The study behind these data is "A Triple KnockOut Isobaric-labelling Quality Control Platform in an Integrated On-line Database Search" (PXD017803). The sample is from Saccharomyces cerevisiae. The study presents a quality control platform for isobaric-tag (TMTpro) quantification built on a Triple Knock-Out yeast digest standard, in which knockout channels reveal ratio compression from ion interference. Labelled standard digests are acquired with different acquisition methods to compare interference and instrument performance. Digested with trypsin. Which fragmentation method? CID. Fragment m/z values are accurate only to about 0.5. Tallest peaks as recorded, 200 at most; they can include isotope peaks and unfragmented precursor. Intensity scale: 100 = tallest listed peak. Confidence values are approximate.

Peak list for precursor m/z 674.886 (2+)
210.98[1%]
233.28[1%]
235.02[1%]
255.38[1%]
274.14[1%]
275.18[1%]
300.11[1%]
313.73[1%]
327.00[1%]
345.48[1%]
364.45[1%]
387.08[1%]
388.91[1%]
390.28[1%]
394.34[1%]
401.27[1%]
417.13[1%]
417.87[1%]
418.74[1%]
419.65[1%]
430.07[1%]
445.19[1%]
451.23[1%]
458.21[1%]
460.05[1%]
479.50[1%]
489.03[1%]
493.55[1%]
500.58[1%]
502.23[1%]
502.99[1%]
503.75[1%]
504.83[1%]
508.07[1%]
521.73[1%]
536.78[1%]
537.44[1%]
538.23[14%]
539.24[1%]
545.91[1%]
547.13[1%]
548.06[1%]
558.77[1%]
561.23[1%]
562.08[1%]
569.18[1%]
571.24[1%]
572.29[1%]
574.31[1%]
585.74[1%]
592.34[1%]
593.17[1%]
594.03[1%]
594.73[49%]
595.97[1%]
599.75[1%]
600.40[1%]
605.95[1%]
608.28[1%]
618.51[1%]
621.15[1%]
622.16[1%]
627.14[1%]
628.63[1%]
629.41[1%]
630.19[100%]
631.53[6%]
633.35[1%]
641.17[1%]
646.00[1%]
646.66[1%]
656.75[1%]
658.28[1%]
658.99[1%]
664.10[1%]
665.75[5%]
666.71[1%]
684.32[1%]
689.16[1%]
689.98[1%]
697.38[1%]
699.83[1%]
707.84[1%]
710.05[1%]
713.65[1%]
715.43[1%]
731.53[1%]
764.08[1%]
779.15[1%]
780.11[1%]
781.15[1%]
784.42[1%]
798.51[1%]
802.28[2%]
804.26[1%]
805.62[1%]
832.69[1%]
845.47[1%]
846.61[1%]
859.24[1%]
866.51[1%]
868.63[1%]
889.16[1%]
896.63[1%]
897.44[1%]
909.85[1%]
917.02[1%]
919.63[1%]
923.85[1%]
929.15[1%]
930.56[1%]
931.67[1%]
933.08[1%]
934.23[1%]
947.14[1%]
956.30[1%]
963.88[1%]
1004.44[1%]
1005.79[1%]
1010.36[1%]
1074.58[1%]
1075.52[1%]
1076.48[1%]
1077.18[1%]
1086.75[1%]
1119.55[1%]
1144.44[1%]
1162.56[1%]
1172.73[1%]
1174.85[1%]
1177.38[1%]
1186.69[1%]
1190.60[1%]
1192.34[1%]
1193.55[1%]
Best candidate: [iTRAQ8plex]-IEAALSDALAA
Chance of being right: 0.60
Other contenders: another sequence or form (0.40)
Measured neutral mass: 1347.757 Da
Labelled peaks:
538.23 → b8(2+)
665.75 → precursor-H2O(2+)